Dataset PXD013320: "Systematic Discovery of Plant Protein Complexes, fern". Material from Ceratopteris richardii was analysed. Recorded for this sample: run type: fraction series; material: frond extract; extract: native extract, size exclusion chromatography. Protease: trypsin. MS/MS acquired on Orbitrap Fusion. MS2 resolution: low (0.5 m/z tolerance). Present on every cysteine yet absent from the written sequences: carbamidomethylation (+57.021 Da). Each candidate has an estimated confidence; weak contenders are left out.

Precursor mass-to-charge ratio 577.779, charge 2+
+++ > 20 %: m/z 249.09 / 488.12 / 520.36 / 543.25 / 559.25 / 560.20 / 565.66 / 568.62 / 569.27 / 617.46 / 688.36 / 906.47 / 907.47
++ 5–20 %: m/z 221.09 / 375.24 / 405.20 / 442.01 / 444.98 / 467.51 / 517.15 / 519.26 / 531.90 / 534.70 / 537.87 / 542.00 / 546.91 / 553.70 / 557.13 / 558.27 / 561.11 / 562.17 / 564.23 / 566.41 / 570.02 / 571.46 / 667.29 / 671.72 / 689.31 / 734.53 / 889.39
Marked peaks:
221.09 → a2
249.09 → b2
375.24 → y3
568.62 → prec-H2O²⁺
617.46 → y5
667.29 → b6
688.36 → y6
689.31 → y6 13C
889.39 → y8-NH3
906.47 → y8
907.47 → y8 13C
Candidates, best first:
* TFSMAELEAR, 99%
Share of listed intensity explained: 41%; Backbone bonds with an ion: 5 of 9; Observed mass: 1153.543 Da; Order not fixed by the main ion series: T1-F2, S3-M4, E8-R10